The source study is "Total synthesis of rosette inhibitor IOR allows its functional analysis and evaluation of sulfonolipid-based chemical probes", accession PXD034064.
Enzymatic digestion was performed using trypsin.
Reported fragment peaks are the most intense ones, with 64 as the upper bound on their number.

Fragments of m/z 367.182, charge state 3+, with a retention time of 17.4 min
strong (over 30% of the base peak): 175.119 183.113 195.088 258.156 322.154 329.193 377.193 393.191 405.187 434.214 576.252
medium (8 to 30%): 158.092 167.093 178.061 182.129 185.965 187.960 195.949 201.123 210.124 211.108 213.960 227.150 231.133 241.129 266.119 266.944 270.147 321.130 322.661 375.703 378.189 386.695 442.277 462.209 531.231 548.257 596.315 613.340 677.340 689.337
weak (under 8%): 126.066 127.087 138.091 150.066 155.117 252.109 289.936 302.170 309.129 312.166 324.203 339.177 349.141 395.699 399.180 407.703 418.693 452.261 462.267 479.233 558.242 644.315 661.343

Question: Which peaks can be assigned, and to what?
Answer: 175.119 y1 +R, 322.154 y2 +M(ox), 393.191 y3 +A, 677.340 y6 +GNL, 339.177 y6++, 407.703 y7++ +H, 158.092 y1-NH3, 258.156 y2-CH4SO, 329.193 y3-CH4SO, 442.277 y4-CH4SO, 613.340 y6-CH4SO, 375.703 y7-CH4SO++, 211.108 b2-H2O, 405.187 b4-H2O, 462.209 b5-H2O, 576.252 b6-H2O, 689.337 b7-H2O, 201.123 a2, 252.109 int. GHG, 309.129 int. HGN

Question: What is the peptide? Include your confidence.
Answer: EVGHGNLAM(ox)R
Confidence: 99%

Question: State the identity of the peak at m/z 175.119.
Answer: Peak m/z 175.119 -> y1: the last residue (R), charge 1+.